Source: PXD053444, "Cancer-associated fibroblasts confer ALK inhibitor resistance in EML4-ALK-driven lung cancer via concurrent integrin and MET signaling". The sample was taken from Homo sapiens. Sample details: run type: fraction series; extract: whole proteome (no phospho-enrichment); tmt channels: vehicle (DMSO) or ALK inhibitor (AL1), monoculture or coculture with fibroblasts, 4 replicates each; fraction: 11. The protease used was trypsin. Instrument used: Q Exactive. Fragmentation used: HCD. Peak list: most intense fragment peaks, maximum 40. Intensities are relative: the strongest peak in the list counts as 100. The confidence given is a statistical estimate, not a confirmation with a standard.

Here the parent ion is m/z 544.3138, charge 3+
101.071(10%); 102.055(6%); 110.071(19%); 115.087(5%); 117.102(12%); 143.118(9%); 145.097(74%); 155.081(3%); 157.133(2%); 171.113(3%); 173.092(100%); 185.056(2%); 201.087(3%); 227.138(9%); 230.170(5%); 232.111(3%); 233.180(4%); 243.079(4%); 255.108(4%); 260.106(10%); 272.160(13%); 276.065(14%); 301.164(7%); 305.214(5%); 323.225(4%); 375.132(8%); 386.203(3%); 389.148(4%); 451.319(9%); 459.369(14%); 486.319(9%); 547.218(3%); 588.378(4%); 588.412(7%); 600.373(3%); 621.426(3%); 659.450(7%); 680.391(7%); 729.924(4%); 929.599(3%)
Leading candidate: TAVC(+57.02)DIPPRGLK(+304.21) (confident)
Precursor mass error: -0.1 ppm | Intensity explained: 68% | Bonds covered: 7 of 11 | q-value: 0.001 | Measured neutral mass: 1629.920 Da | Residues the ladder does not order: T1-A2, P7-R9, G10-L11
Fragment ions:
143.118,internal-AV-CO
145.097,a2
155.081,b2-H2O
171.113,internal-AV
173.092,b2
232.111,internal-VC(+57.02)-CO
260.106,internal-VC(+57.02)
272.160,b3
276.065,internal-C(+57.02)D
305.214,whole tag
375.132,internal-VC(+57.02)D
389.148,internal-C(+57.02)DI
451.319,y1
486.319,y6²⁺
547.218,b5
600.373,y8²⁺
621.426,y3
680.391,y9²⁺
729.924,y10²⁺